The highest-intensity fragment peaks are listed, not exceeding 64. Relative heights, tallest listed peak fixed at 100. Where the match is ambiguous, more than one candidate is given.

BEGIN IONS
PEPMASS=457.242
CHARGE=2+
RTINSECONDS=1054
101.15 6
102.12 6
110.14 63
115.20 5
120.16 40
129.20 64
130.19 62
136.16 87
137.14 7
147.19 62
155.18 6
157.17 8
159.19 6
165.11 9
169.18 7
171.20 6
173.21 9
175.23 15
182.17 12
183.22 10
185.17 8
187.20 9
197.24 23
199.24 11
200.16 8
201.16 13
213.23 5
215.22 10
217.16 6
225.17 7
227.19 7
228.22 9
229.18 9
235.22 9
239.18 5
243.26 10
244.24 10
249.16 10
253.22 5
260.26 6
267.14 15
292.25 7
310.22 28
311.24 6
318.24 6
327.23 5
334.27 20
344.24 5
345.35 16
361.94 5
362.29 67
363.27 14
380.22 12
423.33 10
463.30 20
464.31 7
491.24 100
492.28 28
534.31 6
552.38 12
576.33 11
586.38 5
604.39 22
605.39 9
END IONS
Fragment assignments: y1 147.19; y2 310.22; y3 423.33; y4 552.38; b2 225.17; b3 362.29; b4 491.24; b5 604.39; y1-18 129.20; y2-18 292.25; y4-18 534.31; b3-18 344.24; b5-18 586.38; a2 197.24; a3 334.27; y5^2 or b3-17 345.35; imm H 110.14; imm Y 136.16; b3 M+1 363.27; b4 M+1 492.28; b5 M+1 605.39
Best hit: (-17.03)-QLHELYK 99%
Molecular formula: C43H64N10O12
Intensity explained: 59%
Backbone bonds with an ion: 5 of 6
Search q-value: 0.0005
Protein: Hrp65 protein isoform X1 (726178, A0A7M7M5V9)
Location: 350-356
Order not shown by the fragments: Q1-L2

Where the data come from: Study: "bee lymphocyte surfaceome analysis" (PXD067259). The biological source of the sample is Apis mellifera. The sample: material: hemocytes; extract: cell-surface tryptic shaving peptides. The proteins were cleaved with trypsin. MS2 spectra: HCD, acquired on Orbitrap Exploris 240. Fragment m/z values are accurate only to about 0.5.